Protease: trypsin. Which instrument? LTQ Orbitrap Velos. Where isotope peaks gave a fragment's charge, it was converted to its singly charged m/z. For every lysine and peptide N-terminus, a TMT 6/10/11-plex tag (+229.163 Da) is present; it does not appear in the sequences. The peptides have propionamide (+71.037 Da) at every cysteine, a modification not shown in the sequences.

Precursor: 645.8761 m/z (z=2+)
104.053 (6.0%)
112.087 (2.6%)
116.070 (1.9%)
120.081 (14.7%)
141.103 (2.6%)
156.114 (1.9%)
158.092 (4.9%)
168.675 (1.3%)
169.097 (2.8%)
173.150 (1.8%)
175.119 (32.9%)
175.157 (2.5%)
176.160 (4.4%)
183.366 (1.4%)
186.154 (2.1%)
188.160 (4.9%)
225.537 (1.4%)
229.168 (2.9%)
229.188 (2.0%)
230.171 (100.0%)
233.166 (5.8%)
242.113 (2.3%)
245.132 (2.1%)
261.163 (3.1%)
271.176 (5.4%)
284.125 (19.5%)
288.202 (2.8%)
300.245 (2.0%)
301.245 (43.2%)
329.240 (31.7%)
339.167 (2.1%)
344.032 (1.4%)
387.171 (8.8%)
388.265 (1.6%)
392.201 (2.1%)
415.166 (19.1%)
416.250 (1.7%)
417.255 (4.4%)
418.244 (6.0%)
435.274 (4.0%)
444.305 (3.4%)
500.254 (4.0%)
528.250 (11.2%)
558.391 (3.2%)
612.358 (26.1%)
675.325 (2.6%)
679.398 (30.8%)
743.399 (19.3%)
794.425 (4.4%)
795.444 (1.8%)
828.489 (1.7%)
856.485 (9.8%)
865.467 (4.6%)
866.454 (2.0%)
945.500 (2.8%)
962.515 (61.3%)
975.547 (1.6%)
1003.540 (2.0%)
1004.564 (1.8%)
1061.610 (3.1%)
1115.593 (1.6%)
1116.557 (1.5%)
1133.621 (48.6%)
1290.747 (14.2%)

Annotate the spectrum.
y1+ +R (175.119), y2+ +L (288.202), y3+ +F (435.274), y5+ +MI (679.398), y6+ +D (794.425), y7+ +A (865.467), y8+ +P (962.515), b1+ +V (329.240), b4+ +PAD (612.358), b5+ +M (743.399), b6+ +I (856.485), y1-NH3+ (158.092), y2-NH3+ (271.176), y3-NH3+ (418.244), a1+ (301.245), a6+ (828.489), precursor+ (1290.747), internal PA-CO (141.103), internal PA (169.097), internal IF-CO (233.166), internal MI (245.132), internal IF (261.163), internal PAD (284.125), internal MIF (392.201), internal PADM (415.166), internal PADMI (528.250), imm. M (104.053), imm. R-NH3 (112.087), imm. F (120.081), whole tag (230.171)

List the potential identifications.
VPADMIFLR
Posterior probability: 99%
Runners-up: n/a

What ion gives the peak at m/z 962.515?
At m/z 962.515 the ion is y8+, which denotes the last 8 residues (PADMIFLR), charge 1+.